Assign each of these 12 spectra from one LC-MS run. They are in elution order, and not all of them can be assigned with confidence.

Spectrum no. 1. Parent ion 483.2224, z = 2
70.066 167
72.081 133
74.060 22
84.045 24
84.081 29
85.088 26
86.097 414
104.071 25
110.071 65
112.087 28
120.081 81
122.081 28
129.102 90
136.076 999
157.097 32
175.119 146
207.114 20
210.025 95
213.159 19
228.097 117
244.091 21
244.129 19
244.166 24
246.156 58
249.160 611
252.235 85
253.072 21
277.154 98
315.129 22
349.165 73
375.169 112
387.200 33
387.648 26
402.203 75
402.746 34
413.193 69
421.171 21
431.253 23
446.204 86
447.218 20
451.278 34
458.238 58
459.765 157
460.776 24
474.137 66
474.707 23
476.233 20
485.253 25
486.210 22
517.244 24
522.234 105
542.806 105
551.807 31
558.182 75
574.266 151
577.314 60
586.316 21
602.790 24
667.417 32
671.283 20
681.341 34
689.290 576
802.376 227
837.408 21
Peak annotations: imm(K-NH3) (84.081), imm(L/I) (86.097), y1-H2O (129.102), imm(Y) (136.076), internal-DGA (244.091), y2 (244.129), a2 (249.160), b2 (277.154), internal-DGAA (315.129), y3 (375.169), y4 (446.204), prec-NH3^2 (474.707), y5 (517.244), y6 (574.266), y7-H2O (671.283), y7 (689.290), y8 (802.376)
Ranked matches:
- YLDGAAMD[Dehydrated]K, very likely, 85%
Elemental formula: C42H64N10O14S
Mass error: -2.2 ppm
Share of listed intensity explained: 58%
Backbone bonds with an ion: 7 of 8

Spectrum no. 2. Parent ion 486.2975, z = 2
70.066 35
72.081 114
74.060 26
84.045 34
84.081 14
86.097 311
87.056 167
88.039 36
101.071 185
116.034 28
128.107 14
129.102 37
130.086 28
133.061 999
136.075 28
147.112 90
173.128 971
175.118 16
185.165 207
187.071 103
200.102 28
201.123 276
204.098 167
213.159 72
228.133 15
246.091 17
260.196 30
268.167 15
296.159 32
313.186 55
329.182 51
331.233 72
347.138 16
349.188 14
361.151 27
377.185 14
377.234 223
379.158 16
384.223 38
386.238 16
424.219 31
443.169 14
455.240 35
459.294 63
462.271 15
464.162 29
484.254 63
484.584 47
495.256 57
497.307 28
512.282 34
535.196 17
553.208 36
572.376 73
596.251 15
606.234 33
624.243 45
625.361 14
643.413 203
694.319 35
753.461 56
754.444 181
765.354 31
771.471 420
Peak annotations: imm(V) (72.081), a1 (74.060), imm(Q-NH3) (84.045), imm(K-NH3) (84.081), imm(L/I) (86.097), imm(Q) (101.071), y1-H2O (129.102), y1-NH3 (130.086), y1 (147.112), a2 (173.128), internal-QA (200.102), b2 (201.123), internal-VQ (228.133), y2 (260.196), internal-QAI (313.186), b3 (329.182), y3 (331.233), internal-AIQA (384.223), y7^2 (386.238), y4 (459.294), y5 (572.376), y6 (643.413), y7-NH3 (754.444), y7 (771.471)
Ranked matches:
- TVQAIQAIK, near certain, 99%
Elemental formula: C43H78N12O13
Mass error: -0.7 ppm
Share of listed intensity explained: 54%
Backbone bonds with an ion: 7 of 8

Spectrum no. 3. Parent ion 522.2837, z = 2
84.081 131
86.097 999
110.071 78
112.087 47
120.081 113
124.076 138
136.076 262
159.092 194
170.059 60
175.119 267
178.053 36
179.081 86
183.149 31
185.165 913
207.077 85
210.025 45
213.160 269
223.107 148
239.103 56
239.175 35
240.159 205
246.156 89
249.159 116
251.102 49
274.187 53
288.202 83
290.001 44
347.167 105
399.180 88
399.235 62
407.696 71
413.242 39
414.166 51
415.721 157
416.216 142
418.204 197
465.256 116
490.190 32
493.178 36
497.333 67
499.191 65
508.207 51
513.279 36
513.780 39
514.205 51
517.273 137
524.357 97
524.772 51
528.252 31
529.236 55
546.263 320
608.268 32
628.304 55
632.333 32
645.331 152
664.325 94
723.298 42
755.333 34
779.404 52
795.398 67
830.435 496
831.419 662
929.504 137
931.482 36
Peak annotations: imm(L/I) (86.097), imm(R-NH3) (112.087), imm(W) (159.092), y1 (175.119), a2 (185.165), b2 (213.160), y2 (274.187), b3 (399.235), y6-NH3^2 (407.696), prec-H2O^2 (513.279), prec-H2O^2 M+1 (513.780), y4 (517.273), y5-NH3 (628.304), y5 (645.331)
Ranked matches:
- IVWQNEVR, near certain, 98%
Elemental formula: C47H74N14O13
Mass error: -3.0 ppm
Share of listed intensity explained: 38%
Backbone bonds with an ion: 5 of 7

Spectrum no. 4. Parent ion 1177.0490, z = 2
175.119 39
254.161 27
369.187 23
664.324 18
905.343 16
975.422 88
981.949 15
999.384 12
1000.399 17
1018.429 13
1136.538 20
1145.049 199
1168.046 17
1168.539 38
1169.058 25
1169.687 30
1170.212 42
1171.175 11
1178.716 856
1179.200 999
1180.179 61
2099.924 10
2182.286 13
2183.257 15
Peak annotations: y1 (175.119), b2 (254.161), b3 (369.187), b19^2 (981.949), prec-CH4SO^2 (1145.049), prec-H2O^2 (1168.046), prec-NH3^2 (1168.539), y20 (2099.924)
Ranked matches:
- RPDIVSPGGNAYGEEM[Oxidation]TATCLR, long shot, 35%
- RPDIVSP[Oxidation]GGNAYGEEMTATCLR, long shot, 25%
The doubt is over which residue is modified.

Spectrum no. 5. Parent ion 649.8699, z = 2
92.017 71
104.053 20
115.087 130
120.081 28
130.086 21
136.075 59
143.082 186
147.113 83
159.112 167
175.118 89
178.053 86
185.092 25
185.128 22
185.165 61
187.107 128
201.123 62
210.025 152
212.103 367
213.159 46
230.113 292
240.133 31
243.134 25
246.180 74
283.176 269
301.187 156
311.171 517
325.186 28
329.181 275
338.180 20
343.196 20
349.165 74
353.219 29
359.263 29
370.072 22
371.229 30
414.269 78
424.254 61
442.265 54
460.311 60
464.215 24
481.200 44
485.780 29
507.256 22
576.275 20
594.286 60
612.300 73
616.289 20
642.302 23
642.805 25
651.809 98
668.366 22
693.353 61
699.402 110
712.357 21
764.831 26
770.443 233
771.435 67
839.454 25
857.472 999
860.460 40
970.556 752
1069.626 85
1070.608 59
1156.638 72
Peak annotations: a2 (115.087), y1-NH3 (130.086), b2 (143.082), y1 (147.113), internal-SV-CO (159.112), internal-VI-CO (185.165), internal-SV (187.107), internal-IS (201.123), b3-H2O (212.103), internal-VI (213.159), b3 (230.113), y2 (246.180), a4 (301.187), b4-H2O (311.171), b4 (329.181), y3 (359.263), internal-ASVI (371.229), a5 (414.269), b5-H2O (424.254), b5 (442.265), y4 (460.311), y10^2 (485.780), y7 (699.402), y8 (770.443), y9-H2O (839.454), y9 (857.472), y10 (970.556), y11 (1069.626)
Ranked matches:
- AASVISAN[Ammonia-loss]AATIVK, likely, 70%

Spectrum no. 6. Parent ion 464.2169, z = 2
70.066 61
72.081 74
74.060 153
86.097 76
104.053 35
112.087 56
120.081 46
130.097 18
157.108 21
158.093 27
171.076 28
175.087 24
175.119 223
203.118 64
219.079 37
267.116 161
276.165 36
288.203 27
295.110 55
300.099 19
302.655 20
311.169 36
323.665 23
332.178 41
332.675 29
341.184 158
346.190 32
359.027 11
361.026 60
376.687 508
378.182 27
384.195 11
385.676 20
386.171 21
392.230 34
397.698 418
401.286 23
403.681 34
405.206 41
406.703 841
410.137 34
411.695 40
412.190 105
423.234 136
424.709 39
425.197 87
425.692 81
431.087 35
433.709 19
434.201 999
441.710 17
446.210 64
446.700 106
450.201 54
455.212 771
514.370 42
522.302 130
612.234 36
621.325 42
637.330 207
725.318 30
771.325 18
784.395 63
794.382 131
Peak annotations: none
Ranked matches: no peptide assigned

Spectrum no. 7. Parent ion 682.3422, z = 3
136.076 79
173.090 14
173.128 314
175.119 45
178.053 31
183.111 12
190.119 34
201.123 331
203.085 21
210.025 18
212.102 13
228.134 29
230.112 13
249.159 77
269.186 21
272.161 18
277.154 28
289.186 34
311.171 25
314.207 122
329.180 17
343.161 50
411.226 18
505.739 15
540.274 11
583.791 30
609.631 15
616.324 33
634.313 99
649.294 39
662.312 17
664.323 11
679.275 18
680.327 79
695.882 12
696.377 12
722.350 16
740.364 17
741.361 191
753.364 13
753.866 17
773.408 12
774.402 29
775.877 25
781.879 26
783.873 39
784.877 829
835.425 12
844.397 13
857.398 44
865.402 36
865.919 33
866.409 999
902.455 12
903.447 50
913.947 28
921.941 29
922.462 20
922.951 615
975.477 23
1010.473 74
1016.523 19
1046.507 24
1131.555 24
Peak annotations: none
Ranked matches: no reliable match

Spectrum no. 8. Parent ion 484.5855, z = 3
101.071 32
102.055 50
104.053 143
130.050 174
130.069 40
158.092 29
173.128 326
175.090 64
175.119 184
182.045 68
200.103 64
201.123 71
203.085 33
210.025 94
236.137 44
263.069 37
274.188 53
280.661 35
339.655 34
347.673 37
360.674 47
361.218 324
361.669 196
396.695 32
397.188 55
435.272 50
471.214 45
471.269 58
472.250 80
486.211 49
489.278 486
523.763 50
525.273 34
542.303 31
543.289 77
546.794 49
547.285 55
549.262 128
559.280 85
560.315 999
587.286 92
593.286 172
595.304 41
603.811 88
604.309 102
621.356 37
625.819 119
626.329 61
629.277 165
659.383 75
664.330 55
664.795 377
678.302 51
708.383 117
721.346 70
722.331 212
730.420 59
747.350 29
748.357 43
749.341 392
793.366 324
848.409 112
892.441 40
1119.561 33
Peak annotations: imm(Q) (101.071), y1-NH3 (158.092), a2 (173.128), y1 (175.119), internal-AQ (200.103), b2 (201.123), y4-H2O^2 (236.137), y2 (274.188), y5^2 (280.661), y3 (361.218), y4-H2O (471.269), y4-NH3 (472.250), y4 (489.278), y5-H2O (542.303), y5-NH3 (543.289), y10^2 (547.285), y5 (560.315), y6 (659.383), b7 (722.331), y7 (730.420), b8 (793.366), b9 (892.441)
Ranked matches:
- SLGTPIEAVAQSVR + an aluminium ion in place of three protons (+23.958 Da) (site open), very likely, 90%

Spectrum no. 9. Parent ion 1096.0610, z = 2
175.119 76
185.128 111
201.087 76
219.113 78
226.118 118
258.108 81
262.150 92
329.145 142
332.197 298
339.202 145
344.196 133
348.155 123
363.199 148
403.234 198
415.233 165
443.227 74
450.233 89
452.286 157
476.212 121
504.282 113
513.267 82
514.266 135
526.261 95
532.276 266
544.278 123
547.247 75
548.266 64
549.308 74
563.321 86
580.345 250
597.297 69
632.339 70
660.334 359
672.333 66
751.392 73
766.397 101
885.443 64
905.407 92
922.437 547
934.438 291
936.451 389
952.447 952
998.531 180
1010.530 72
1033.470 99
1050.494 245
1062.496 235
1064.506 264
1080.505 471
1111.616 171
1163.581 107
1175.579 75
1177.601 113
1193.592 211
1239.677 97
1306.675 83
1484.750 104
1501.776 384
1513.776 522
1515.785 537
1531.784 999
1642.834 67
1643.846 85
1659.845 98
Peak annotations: y1 (175.119), b15-NH3^2 (885.443), y9 (1064.506)
Ranked matches:
- DGRRVWVAWSNQAIFNDR with an M+1 precursor, long shot, 20%
- QAEALLEEEIAAFDLWWR with an M+1 precursor, long shot, 15%
Another sequence also explains some of the peaks.

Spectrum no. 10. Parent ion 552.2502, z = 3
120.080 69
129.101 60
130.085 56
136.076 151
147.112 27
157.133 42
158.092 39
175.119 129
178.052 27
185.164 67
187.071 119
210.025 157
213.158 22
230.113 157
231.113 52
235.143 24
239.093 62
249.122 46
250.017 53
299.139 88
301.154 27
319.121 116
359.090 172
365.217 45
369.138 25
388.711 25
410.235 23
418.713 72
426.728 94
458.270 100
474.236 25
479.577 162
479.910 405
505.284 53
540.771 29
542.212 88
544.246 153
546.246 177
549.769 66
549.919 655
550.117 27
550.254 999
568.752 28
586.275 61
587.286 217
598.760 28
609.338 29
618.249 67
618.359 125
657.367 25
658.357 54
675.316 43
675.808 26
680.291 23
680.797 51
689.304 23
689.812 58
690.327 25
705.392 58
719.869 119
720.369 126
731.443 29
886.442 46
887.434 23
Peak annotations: none
Ranked matches: not identified

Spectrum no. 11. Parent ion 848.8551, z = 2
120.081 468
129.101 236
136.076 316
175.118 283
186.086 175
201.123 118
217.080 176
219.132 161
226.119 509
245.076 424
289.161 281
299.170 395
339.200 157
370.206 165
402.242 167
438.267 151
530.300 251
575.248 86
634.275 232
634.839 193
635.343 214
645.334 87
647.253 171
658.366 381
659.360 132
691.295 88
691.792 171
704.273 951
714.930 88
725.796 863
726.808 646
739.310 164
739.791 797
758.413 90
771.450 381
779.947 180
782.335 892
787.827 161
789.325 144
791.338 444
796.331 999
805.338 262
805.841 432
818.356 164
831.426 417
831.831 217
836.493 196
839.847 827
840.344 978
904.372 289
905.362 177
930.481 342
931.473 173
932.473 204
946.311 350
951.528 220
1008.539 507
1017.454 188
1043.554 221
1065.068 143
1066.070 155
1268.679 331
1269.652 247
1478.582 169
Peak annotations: imm(Y) (136.076), y2-H2O (201.123), a2 (217.080), y2 (219.132), b2 (245.076), prec-H2O^2 (839.847), prec-NH3^2 (840.344), y8 (904.372), b8 (946.311), y9 (1017.454), b13 (1478.582)
Ranked matches:
- DEANSYLDYAINALS with a calcium ion in place of two protons (+37.947 Da) (unlocalised), toss-up, 40%

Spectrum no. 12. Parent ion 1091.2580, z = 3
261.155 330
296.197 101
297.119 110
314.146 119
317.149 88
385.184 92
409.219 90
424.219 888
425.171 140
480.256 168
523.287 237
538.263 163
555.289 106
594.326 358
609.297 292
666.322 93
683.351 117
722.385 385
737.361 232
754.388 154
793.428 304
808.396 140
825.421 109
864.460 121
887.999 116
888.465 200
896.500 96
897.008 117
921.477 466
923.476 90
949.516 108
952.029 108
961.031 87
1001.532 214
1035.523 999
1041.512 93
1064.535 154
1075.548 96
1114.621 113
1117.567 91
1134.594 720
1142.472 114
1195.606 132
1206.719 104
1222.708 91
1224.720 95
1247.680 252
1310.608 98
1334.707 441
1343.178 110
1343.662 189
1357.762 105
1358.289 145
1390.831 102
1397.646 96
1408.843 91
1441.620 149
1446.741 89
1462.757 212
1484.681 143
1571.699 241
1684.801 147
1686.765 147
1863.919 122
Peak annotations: y2 (261.155), internal-QAN (314.146), internal-QANA (385.184), y3 (424.219), y4 (523.287), y5 (594.326), y6 (722.385), y7 (793.428), y8 (864.460), y9 (921.477), y10 (1035.523), y11-NH3 (1117.567), y11 (1134.594), b12 (1222.708), y12 (1247.680), y13 (1334.707), y14 (1462.757), y18 (1863.919)
Ranked matches:
- LRQANAGLQAAKALTDNAQSLVNGAAQAVYNK with an M+2 precursor, very likely, 90%
Elemental formula: C139H233N45O46
Share of listed intensity explained: 51%
Backbone bonds with an ion: 15 of 31

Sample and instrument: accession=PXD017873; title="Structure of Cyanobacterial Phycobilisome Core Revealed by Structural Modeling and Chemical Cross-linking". Taxonomy: Synechocystis sp. PCC 6803 substr. GT-S. The sample: treatment: BS3 chemical cross-linking. The proteins underwent trypsin digestion. Instrument for these spectra: Q Exactive HF.